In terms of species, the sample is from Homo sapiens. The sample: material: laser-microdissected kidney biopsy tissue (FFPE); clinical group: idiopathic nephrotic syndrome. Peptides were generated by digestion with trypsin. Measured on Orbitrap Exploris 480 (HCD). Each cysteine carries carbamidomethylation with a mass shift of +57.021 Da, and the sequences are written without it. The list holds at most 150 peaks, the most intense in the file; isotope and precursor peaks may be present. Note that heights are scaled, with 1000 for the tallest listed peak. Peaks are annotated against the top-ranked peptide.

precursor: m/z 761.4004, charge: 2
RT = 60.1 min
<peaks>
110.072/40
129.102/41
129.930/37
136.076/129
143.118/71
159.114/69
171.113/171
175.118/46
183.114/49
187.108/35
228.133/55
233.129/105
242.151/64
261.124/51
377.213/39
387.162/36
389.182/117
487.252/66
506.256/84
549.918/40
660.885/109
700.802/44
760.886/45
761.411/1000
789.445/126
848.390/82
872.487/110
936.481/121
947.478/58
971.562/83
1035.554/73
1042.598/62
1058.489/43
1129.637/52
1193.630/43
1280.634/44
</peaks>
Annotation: 175.118 y1 +R, 377.213 y3 +TT, 506.256 y4 +E, 789.445 y7 +GLI, 936.481 y8 +M(ox), 1035.554 y9 +V, 1193.630 y11 +SA, 1280.634 y12 +S, 171.113 b2 +VA, 242.151 b3 +A, 487.252 b6 +SSA, 872.487 y8-64, 143.118 a2
Peptide: VAASSAVM(ox)GLIETTR
Confidence in the match: almost certain, 99%
Mods: oxidation on M8
Chemical formula: C63H112N18O23S
Mass error: -0.4 ppm
Cleavages seen: 9 of 14
Order not shown by the fragments: V1-A2, S5-A6, G9-I11